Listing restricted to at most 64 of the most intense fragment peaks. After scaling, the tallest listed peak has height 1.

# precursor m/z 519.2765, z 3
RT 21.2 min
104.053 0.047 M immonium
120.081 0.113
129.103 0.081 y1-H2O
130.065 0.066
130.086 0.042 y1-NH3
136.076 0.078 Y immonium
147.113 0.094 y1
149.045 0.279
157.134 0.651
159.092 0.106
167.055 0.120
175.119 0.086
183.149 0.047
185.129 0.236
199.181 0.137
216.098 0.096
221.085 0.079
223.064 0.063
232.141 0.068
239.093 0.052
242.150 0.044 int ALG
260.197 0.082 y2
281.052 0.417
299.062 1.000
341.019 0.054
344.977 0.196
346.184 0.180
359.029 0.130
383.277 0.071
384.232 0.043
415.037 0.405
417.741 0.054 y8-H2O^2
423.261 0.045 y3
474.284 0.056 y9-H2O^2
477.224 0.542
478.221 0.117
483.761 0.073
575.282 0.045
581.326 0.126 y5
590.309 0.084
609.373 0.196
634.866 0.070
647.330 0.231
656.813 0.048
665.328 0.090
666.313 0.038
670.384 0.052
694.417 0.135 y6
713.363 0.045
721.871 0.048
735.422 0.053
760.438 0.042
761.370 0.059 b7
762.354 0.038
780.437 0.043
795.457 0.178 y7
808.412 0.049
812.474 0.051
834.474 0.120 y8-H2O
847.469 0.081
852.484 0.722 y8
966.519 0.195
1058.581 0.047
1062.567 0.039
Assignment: EMMKALGTLSAYIK, probability 99%
Elemental formula: C69H118N16O20S2 | Mass error: -4.7 ppm | Share of listed intensity explained: 22% | Bonds covered: 7 of 13 | Protein's organism: Vibrio cholerae

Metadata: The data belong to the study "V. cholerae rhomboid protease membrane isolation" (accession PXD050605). The biological source of the sample is Vibrio cholerae O1 biovar El Tor str. N16961. Recorded for this sample: strain: N16961; material: membrane fraction; fraction: gel band 10. Protease: trypsin. Spectra from Orbitrap Fusion Lumos.